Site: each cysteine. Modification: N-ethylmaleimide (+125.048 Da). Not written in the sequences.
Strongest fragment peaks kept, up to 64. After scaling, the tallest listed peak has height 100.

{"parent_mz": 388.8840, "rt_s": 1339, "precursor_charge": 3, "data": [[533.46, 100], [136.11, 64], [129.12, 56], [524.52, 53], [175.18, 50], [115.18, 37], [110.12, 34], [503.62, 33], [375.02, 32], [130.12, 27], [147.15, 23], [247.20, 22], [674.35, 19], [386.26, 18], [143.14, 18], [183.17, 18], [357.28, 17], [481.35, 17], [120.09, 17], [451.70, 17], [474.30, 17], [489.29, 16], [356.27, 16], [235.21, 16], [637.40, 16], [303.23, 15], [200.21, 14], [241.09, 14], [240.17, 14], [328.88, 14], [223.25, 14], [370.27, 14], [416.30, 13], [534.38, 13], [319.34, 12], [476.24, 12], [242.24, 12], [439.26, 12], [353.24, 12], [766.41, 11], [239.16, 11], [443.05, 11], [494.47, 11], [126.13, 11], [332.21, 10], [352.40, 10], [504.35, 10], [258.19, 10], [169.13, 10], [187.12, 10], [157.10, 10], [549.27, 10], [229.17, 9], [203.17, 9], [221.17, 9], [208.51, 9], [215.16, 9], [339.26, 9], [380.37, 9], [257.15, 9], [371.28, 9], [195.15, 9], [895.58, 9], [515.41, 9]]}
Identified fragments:
- y1, 175.18
- y3, 416.30
- b2, 258.19
- b3, 357.28
- b6++, 375.02
- b7++, 439.26
- y1-H2O, 157.10
- b2-H2O, 240.17
- b2-NH3, 241.09
- b3-H2O, 339.26
- Imm-Y, 136.11
Candidate: EKVTYQQLR - 0.95
Monoisotopic mass: 1163.6299 Da; Precursor error: +0.3 ppm; Bond coverage: 5 of 8; Neutral mass: 1163.630 Da; Order taken from the database: E1-K2, T4-Q6

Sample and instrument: Species listed for the study: Homo sapiens and Mus musculus. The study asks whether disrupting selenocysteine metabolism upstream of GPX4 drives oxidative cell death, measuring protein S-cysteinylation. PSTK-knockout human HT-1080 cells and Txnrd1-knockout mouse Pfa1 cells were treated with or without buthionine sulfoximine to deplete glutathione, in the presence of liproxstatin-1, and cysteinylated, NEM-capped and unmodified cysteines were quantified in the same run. Sample details: extract: in-gel tryptic digest. The protease used was trypsin. Peptides were fragmented with HCD and the spectra were recorded on Orbitrap Fusion Lumos. Fragment tolerance: 0.5 m/z.